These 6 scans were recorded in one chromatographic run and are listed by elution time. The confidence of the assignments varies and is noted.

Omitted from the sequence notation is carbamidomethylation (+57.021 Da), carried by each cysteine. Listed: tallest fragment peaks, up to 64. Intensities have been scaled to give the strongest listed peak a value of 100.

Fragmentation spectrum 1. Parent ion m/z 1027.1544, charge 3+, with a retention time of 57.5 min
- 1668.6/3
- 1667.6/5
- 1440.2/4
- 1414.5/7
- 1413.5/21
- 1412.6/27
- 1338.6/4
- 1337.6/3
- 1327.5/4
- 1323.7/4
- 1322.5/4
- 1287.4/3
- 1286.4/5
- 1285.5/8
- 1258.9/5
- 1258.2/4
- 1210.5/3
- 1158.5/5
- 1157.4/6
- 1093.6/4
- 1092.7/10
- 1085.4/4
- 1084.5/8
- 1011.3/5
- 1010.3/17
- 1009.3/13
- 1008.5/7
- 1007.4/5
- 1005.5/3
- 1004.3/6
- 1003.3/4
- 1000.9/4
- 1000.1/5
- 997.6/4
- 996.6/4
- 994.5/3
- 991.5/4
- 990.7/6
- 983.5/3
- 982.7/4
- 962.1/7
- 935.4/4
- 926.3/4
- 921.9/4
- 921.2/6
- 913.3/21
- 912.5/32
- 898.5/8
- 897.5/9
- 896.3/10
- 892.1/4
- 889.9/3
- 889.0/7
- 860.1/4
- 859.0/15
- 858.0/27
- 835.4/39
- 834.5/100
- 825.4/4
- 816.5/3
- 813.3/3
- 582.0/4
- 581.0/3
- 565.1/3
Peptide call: VSTVHSMAVLGQSDPPSTGAFNPAYADTMK (prob. 90%)
Ion assignments:
* 565.1 = y5
* 896.3 = y8 +PAY
* 1010.3 = y9 +N
* 1157.4 = y10 +F
* 1285.5 = y12 +GA
* 834.5 = y16²⁺
* 935.4 = y18²⁺ +SD
* 1084.5 = y21²⁺ +LGQ
* 813.3 = b8
* 912.5 = b9 +V
* 1210.5 = b12 +LGQ
* 1412.6 = b14 +SD
* 962.1 = b20²⁺
* 1092.7 = b22²⁺ +FN
* 1258.2 = b25²⁺ +PAY
* 913.3 = b9 iso1
* 1011.3 = y9 iso1
* 1158.5 = y10 iso1
* 1286.4 = y12 iso1
* 1413.5 = b14 iso1

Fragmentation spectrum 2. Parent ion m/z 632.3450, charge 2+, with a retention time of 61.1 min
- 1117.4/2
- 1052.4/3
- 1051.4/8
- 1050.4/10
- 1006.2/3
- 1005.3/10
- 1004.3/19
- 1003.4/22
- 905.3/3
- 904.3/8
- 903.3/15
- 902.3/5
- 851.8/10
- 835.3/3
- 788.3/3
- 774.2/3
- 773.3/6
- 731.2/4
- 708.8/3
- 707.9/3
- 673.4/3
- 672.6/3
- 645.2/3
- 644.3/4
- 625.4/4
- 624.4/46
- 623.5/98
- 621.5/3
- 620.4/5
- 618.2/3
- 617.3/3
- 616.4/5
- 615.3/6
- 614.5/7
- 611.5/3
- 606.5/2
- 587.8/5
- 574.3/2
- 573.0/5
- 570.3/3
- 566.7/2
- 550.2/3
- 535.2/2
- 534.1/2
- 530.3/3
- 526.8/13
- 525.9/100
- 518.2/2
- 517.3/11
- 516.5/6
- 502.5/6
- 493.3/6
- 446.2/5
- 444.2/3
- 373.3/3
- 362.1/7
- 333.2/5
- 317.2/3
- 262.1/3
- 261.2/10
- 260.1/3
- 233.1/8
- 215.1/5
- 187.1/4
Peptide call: IFTEEAEALLK (prob. 99%)
Ion assignments:
* 260.1 = y2 +LK
* 373.3 = y3 +L
* 444.2 = y4 +A
* 644.3 = y6 +AE
* 773.3 = y7 +E
* 902.3 = y8 +E
* 1003.4 = y9 +T
* 261.2 = b2 +IF
* 362.1 = b3 +T
* 1117.4 = b10
* 233.1 = a2
* 623.5 = p-H2O²⁺
* 774.2 = y7 iso1

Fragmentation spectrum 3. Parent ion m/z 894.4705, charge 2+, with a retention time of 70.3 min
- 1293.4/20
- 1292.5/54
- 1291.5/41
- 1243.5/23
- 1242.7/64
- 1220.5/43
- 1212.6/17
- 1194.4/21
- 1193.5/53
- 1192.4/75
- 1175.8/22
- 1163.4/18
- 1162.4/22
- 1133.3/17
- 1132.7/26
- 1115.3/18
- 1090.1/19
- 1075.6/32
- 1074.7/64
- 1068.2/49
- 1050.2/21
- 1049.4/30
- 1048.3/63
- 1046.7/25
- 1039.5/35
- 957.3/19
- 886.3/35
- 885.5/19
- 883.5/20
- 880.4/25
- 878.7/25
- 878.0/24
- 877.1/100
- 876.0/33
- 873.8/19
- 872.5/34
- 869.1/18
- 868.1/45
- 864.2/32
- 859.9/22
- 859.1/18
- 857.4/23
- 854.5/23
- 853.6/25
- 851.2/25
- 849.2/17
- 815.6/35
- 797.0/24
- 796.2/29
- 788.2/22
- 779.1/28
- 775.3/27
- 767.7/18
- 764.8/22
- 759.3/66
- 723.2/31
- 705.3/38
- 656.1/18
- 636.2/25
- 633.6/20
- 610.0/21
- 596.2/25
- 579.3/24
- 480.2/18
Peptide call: IVANVVGSPDLFNEWK (prob. 90%)
Ion assignments:
* 723.2 = y5
* 1048.3 = y8 +PDL
* 1192.4 = y10 +GS
* 1291.5 = y11 +V
* 596.2 = b6
* 1212.6 = b12
* 480.2 = b5-NH3
* 579.3 = b6-NH3
* 636.2 = b7-NH3
* 885.5 = p-H2O²⁺
* 1049.4 = y8 iso1
* 1193.5 = y10 iso1

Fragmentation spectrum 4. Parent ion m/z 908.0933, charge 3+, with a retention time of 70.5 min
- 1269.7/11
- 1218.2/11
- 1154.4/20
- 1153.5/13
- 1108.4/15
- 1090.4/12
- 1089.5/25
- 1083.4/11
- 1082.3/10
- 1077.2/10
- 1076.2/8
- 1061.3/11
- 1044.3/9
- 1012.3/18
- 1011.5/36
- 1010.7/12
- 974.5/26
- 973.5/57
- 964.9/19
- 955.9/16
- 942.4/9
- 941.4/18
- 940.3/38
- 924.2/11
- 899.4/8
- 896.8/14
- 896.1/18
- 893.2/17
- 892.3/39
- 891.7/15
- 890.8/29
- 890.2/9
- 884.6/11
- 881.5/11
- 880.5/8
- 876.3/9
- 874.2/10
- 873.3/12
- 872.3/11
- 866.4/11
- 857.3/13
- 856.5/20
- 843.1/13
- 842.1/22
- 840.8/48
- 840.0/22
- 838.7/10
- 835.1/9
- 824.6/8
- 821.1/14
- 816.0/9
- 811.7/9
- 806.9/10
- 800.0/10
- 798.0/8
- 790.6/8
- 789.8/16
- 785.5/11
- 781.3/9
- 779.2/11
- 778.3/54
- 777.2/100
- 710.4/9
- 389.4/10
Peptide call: VSTEEGVEVIMEHEAAAYPFTQER (prob. 90%)
Ion assignments:
* 777.2 = y6
* 940.3 = y7 +Y
* 1011.5 = y8 +A
* 1082.3 = y9 +A
* 710.4 = y12²⁺ +HEA
* 840.8 = y14²⁺ +ME
* 1218.2 = y21²⁺
* 785.5 = b14²⁺
* 821.1 = b15²⁺ +A
* 856.5 = b16²⁺ +A
* 892.3 = b17²⁺ +A
* 973.5 = b18²⁺ +Y
* 1153.5 = y10 or y20²⁺
* 778.3 = y6 iso1
* 941.4 = y7 iso1
* 1012.3 = y8 iso1

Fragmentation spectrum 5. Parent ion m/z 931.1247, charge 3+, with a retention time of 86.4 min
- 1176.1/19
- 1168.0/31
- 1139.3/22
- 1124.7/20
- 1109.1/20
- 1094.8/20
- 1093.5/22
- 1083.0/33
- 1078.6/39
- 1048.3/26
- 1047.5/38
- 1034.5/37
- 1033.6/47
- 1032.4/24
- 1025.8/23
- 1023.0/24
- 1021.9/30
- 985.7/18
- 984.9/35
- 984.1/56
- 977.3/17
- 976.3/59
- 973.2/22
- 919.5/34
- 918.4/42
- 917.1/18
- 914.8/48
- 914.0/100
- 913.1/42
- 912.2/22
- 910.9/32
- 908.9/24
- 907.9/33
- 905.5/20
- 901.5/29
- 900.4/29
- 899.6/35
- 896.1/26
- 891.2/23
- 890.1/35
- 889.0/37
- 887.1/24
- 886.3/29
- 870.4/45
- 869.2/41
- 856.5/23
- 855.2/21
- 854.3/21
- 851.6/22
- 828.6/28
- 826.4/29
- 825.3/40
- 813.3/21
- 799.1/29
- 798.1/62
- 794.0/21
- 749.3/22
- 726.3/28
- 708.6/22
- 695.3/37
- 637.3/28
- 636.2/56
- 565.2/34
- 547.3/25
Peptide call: LDLDGLVVIGGDDSNTNACLLAENFR (prob. 75%); alternatively LDLDGIVVIGGDDSNTNACLLAENFR (prob. 15%)
The sequence fits with Ile and with Leu.
Ion assignments, assuming the first:
* 565.2 = y4
* 636.2 = y5 +A
* 749.3 = y6 +L
* 1093.5 = y9 +ACL
* 870.4 = y15²⁺
* 984.1 = y18²⁺ +IGG
* 1033.6 = y19²⁺ +V
* 1083.0 = y20²⁺ +V
* 1168.0 = y22²⁺ +GL
* 726.3 = b7
* 825.3 = b8 +V
* 1021.9 = b20²⁺
* 1078.6 = b21²⁺ +L
* 547.3 = y9²⁺ or y4-H2O
* 637.3 = y5 iso1

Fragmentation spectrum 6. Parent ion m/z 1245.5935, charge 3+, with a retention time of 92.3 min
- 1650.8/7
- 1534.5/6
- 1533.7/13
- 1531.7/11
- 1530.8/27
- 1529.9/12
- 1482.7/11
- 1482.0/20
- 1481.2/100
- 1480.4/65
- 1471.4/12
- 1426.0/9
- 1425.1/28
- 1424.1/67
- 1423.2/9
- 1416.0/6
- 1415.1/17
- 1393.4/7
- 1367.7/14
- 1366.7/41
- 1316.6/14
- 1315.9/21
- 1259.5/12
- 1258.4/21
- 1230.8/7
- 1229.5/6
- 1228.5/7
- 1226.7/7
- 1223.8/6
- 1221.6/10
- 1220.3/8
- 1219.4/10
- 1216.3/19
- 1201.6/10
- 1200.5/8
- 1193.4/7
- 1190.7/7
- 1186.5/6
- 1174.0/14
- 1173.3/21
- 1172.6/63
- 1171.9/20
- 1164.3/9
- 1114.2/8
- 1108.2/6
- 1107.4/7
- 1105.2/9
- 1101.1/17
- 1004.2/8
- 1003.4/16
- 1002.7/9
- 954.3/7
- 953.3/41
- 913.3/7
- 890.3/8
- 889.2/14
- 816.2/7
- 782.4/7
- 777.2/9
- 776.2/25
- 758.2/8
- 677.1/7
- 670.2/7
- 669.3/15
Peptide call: DMDSDLVLDTDGDPLEVGSEYYIHAAMLPQVIGR (prob. 90%)
Ion assignments:
* 669.3 = y6
* 782.4 = y7 +L
* 913.3 = y8 +M
* 953.3 = y17²⁺
* 1002.7 = y18²⁺ +V
* 1171.9 = y21²⁺ +PLE
* 1258.4 = y23²⁺ +GD
* 1315.9 = y24²⁺ +D
* 1424.1 = y26²⁺ +DT
* 1480.4 = y27²⁺ +L
* 1529.9 = y28²⁺ +V
* 677.1 = b6
* 776.2 = b7 +V
* 889.2 = b8 +L
* 1533.7 = b28²⁺
* 758.2 = b7-H2O
* 1471.4 = b14-H2O or y27-H2O²⁺
* 670.2 = y6 iso1
* 777.2 = b7 iso1
* 890.3 = b8 iso1

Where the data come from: Enzymatic digestion was performed using trypsin. Fragmentation | CID. Low-resolution MS/MS; allow 0.5 m/z on fragment masses.